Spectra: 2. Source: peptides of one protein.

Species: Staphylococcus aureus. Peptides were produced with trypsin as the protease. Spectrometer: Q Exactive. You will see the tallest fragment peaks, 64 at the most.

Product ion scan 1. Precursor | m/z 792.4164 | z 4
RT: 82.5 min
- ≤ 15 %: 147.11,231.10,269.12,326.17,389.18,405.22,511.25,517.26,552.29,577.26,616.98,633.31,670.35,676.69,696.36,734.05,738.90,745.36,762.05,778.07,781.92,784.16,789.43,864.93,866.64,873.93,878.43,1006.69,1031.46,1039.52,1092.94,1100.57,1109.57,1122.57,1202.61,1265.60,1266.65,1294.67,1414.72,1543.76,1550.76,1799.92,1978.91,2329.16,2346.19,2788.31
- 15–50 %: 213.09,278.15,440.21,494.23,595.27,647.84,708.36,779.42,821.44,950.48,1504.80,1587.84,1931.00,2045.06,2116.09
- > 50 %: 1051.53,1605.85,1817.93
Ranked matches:
1. GPIHFNLPFRDPLTPDLNATELLTSEMK (90%)
Labelled peaks:
- y1, 147.11
- internal DP, 213.09
- internal TE, 231.10
- y2, 278.15
- internal DPL, 326.17
- y3-H2O, 389.18
- b4, 405.22
- internal PDLN, 440.21
- y4, 494.23
- internal PDLNA, 511.25
- y9-H2O²⁺, 517.26
- b5, 552.29
- y5-H2O, 577.26
- y5, 595.27
- b11²⁺, 647.84
- b12²⁺, 696.36
- y6, 708.36
- b7, 779.42
- y7, 821.44
- y8, 950.48
- y9, 1051.53
- b20-NH3²⁺, 1100.57
- y10, 1122.57
- b11, 1294.67
- b13, 1504.80
- y14-H2O, 1543.76
- b14-H2O, 1587.84
- b14, 1605.85
- b16-H2O, 1799.92
- b16, 1817.93
- b17, 1931.00
- b18, 2045.06
- b19, 2116.09
- b21-NH3, 2329.16
- b21, 2346.19

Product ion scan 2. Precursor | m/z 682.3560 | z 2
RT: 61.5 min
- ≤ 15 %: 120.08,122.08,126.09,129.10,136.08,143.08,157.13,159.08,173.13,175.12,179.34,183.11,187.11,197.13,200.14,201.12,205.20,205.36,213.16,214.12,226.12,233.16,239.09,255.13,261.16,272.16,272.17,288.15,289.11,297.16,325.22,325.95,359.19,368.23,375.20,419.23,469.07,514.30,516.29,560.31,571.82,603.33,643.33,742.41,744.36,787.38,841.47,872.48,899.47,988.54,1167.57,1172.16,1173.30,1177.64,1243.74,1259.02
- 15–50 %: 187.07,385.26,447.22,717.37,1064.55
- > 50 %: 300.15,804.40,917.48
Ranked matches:
1. DALFISNSMPIR (99%)
Labelled peaks:
- F immonium, 120.08
- a2, 159.08
- internal IS-CO, 173.13
- y1, 175.12
- internal IS-H2O, 183.11
- b2, 187.07
- internal IS, 201.12
- internal LF-CO, 233.16
- internal LF, 261.16
- a3, 272.16
- internal SNS, 289.11
- b3, 300.15
- y6²⁺, 359.19
- y3-NH3, 368.23
- y3, 385.26
- a4, 419.23
- b4, 447.22
- y4, 516.29
- b5, 560.31
- y5, 603.33
- y6, 717.37
- b7-NH3, 744.36
- y7-NH3, 787.38
- y7, 804.40
- y8-H2O, 899.47
- y8, 917.48
- y9, 1064.55
- y10, 1177.64

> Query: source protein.
2-succinyl-5-enolpyruvyl-6-hydroxy-3-cyclohexene-1-carboxylate synthase (menD, Q99V50).

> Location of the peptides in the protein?
GPIHFNLPFRDPLTPDLNATELLTSEMK (167-194), DALFISNSMPIR (383-394).

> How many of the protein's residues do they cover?
40 of the 557 residues, or 7%.